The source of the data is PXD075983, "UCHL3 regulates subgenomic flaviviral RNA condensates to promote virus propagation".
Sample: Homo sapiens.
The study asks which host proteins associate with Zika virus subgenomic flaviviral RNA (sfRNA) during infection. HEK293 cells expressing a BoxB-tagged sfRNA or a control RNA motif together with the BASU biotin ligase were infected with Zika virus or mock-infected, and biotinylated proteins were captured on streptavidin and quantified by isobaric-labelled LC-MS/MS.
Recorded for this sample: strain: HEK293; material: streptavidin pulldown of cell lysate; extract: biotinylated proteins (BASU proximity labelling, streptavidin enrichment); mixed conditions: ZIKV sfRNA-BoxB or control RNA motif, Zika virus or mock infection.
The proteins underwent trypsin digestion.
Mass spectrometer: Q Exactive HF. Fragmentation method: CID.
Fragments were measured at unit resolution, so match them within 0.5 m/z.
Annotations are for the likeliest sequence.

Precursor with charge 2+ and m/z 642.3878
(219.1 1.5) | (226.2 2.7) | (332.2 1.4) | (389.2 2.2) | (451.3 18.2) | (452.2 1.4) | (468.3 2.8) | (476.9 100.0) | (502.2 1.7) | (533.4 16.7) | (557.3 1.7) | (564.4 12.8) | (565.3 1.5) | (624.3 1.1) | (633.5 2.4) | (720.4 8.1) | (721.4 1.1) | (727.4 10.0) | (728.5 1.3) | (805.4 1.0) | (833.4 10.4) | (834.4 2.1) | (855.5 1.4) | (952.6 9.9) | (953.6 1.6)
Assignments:
451.3 → y1 +K(tmtpro)
564.4 → y2 +L
727.4 → y3 +Y
952.6 → y5 +PQ
476.9 → y5^2
533.4 → y6^2 +L
219.1 → b2 +FA
332.2 → b3 +L
557.3 → b5 +PQ
720.4 → b6 +Y
833.4 → b7 +L
633.5 → parent-18^2
452.2 → y1 isotope
565.3 → y2 isotope
721.4 → b6 isotope
728.5 → y3 isotope
834.4 → b7 isotope
953.6 → y5 isotope
Top hit: FALPQYLK(tmtpro) [secure, 99%]
PTMs: a TMTpro tag on K8
Molecular formula: C57[13C]7H99N11[15N]2O14
Theoretical neutral mass: 1282.7610 Da
Precursor error: +0.0 ppm
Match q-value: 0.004
Organism: Bos taurus
Order not fixed by the main ion series: F1-A2, P4-Q5